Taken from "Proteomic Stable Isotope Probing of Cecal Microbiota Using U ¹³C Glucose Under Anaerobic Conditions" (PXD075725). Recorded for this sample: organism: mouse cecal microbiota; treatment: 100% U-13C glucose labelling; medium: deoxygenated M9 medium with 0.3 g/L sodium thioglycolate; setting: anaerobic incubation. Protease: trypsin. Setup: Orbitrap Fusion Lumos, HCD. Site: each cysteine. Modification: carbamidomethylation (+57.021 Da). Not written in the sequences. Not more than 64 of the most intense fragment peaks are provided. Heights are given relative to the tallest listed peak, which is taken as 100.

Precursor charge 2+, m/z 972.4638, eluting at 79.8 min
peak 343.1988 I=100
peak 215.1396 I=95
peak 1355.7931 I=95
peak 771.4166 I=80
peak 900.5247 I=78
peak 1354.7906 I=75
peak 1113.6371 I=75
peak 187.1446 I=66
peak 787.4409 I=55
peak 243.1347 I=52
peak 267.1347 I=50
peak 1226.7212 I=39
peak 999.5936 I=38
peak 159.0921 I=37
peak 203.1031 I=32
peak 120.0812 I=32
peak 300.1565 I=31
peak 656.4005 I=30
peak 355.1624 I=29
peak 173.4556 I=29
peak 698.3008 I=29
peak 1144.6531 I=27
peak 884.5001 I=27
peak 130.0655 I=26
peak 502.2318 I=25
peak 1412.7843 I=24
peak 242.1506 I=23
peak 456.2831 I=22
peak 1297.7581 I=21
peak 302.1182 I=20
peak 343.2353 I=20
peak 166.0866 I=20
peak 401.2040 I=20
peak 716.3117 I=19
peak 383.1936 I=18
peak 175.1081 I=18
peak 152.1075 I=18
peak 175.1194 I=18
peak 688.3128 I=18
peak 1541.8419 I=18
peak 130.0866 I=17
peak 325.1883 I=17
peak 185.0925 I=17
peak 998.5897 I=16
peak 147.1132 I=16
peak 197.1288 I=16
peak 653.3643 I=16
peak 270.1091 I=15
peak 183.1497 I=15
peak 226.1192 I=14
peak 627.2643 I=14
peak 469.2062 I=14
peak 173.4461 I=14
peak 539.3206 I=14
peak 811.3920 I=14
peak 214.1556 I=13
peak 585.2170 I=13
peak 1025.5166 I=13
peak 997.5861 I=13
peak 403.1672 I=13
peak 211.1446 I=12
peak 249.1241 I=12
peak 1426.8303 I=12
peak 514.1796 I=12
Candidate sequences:
1) TIQITNPQEFWSMTTF	90%
Formula: C89H130N20O27S
Mass error: -0.2 ppm
Intensity explained: 31%
Bonds covered: 5 of 15
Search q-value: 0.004
Observed mass: 1942.913 Da
Peptide ends: one end was not made by the enzyme
Order taken from the database: T1-I2, T5-T14
Interpreted peaks:
343.20,b(3)
215.14,b(2)
187.14,a(2)
267.13,y(2)
159.09,immonium W
120.08,immonium F
355.16,int(PQE)
502.23,int(PQEF)
456.28,b(4)
166.09,y(1)
688.31,int(PQEFW)
325.19,b(3)-H2O
197.13,b(2)-H2O
653.36,b(6)-H2O
469.21,int(NPQE)
539.32,b(5)-H2O
249.12,y(2)-H2O